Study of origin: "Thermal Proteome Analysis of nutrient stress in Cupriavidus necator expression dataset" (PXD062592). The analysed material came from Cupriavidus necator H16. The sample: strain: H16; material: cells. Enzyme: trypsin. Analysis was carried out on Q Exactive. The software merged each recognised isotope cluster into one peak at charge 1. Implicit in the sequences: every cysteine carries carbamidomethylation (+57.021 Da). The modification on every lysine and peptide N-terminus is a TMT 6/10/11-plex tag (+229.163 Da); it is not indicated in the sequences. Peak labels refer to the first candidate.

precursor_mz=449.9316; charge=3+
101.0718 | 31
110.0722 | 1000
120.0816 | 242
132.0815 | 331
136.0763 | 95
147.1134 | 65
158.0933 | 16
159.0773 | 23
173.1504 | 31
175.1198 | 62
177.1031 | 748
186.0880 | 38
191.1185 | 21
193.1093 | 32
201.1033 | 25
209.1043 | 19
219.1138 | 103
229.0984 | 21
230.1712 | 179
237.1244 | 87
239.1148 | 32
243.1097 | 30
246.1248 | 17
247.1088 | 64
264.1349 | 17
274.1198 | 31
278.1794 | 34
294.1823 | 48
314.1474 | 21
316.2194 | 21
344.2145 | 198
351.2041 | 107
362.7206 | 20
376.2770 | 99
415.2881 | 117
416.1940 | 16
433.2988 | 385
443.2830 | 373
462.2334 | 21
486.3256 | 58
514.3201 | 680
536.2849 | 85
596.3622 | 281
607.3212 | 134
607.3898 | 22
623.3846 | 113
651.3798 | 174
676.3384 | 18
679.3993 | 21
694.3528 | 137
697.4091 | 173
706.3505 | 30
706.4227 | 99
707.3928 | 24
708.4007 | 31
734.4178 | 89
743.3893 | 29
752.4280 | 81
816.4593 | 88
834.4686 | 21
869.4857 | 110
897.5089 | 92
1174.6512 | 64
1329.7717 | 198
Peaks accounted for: {"376.2770": "y1 +K", "433.2988": "y2 +G", "596.3622": "y3 +Y", "697.4091": "y4 +T", "834.4686": "y5 +H", "344.2145": "b1 +N", "443.2830": "b2 +V", "514.3201": "b3 +A", "651.3798": "b4 +H", "752.4280": "b5 +T", "679.3993": "y4-H2O", "816.4593": "y5-H2O", "734.4178": "b5-H2O", "316.2194": "a1", "415.2881": "a2", "486.3256": "a3", "623.3846": "a4", "209.1043": "int. AH", "239.1148": "int. HT", "110.0722": "imm H", "136.0763": "imm Y", "230.1712": "whole tag"}
Ranked matches:
1. NVAHTYGK [firm]
Chemical formula: C55[13C]8H100N14[15N]2O16 | Calculated mass: 1346.7712 Da | Precursor error: +1.3 ppm | Bond coverage: 7 of 7 | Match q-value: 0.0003 | Protein: Glutamine synthetase (glnA1, Q0K990) | Residues: 247-254 | Species: Cupriavidus necator | Precursor neutral mass: 1346.773 Da | Residues whose order the peaks leave open: none